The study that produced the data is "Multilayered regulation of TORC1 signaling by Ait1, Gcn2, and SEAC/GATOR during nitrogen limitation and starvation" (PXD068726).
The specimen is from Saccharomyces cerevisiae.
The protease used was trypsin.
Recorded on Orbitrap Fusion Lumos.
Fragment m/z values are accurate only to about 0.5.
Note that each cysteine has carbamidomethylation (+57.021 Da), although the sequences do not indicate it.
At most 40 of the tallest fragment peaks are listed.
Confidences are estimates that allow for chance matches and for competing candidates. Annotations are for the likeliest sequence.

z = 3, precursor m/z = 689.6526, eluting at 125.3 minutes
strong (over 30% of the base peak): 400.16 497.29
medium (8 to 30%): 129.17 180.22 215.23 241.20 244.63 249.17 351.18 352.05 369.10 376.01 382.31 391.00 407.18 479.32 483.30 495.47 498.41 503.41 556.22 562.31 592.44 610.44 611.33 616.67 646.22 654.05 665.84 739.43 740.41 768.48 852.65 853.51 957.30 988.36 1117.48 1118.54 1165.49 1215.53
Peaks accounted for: [(400.16, "y4"), (497.29, "y5"), (249.17, "y5++"), (610.44, "y6"), (739.43, "y7"), (852.65, "y8"), (556.22, "y10++"), (768.48, "y13++"), (957.30, "b8"), (1215.53, "b10"), (129.17, "y1-H2O"), (382.31, "y4-H2O"), (592.44, "y6-H2O"), (988.36, "b9-H3PO4"), (1117.48, "b10-H3PO4"), (479.32, "y5-H2O or b8++"), (498.41, "y5 iso1"), (611.33, "y6 iso1"), (740.41, "y7 iso1"), (1118.54, "b10-H3PO4 iso1")]
Plausible peptides:
1. LM[+15.9949]GVDS[+79.9663]EEEEIELPPGVK (90%)
Chemical formula: C85H140N19O36PS
Calculated monoisotopic mass: 2065.9167 Da
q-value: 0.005
Protein: Vacuolar transporter chaperone complex subunit 2 (VTC2, P43585)
Species: Saccharomyces cerevisiae
Observed mass: 2065.936 Da
Order not fixed by the main ion series: L1-D5, S6-E8, P15-K18